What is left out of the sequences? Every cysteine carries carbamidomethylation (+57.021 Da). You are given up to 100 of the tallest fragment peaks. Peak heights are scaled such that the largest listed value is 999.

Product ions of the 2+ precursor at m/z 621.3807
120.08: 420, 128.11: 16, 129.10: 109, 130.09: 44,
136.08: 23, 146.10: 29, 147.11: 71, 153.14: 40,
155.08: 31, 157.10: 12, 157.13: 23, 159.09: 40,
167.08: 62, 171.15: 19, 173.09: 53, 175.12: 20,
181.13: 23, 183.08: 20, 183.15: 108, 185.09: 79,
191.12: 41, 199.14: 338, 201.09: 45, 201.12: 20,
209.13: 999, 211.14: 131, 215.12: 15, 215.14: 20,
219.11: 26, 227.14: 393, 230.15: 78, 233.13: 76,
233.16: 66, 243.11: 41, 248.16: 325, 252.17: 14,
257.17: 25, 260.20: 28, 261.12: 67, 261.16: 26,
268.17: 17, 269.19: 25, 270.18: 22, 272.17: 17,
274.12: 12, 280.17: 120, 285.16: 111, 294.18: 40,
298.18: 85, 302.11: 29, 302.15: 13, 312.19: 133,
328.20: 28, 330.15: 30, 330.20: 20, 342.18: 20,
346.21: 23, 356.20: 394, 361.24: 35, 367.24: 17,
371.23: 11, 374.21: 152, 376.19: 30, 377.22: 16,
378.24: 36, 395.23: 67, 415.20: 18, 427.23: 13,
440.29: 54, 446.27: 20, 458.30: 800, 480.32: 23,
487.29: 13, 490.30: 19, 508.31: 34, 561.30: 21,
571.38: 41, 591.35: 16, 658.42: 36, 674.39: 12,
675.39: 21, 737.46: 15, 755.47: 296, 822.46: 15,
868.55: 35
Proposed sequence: [Delta:H(2)C(2)]-ISFIPSIPITK [0.90]
Calculated monoisotopic mass: 1240.7431 Da | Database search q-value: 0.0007 | Source protein: OmpA family protein (TDE_2028, Q73L37) | Protein positions: 575-585 | Species: Treponema denticola | Precursor neutral mass: 1240.747 Da
Fragment matches: {"209.13": "b2-H2O", "458.30": "y4", "120.08": "imm. F", "356.20": "b3-H2O", "227.14": "b2", "199.14": "a2", "248.16": "y2", "755.47": "y7", "374.21": "b3", "312.19": "int. PIT", "211.14": "int. IP", "280.17": "int. IPS-H2O", "129.10": "y1-H2O", "183.15": "int. IP-CO", "298.18": "int. IPS", "185.09": "int. PS", "230.15": "y2-H2O", "147.11": "y1", "395.23": "int. PSIP", "233.16": "int. FI-CO", "167.08": "int. PS-H2O", "440.29": "y4-H2O", "130.09": "y1-NH3", "571.38": "y5", "294.18": "int. PIT-H2O", "658.42": "y6", "378.24": "y7++", "868.55": "y8", "361.24": "y3", "508.31": "y9++", "261.16": "int. FI", "346.21": "a3", "215.14": "int. IT", "201.12": "int. SI", "737.46": "y7-H2O", "487.29": "b4", "157.10": "int. PS-CO"}

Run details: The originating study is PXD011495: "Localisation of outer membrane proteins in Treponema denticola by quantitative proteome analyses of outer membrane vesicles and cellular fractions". The material is from Treponema denticola ATCC 35405. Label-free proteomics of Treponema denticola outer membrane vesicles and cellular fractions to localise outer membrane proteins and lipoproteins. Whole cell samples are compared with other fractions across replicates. Sample details: strain: ATCC 35405. The proteins were cleaved with trypsin. Spectra were recorded on Q Exactive using HCD fragmentation.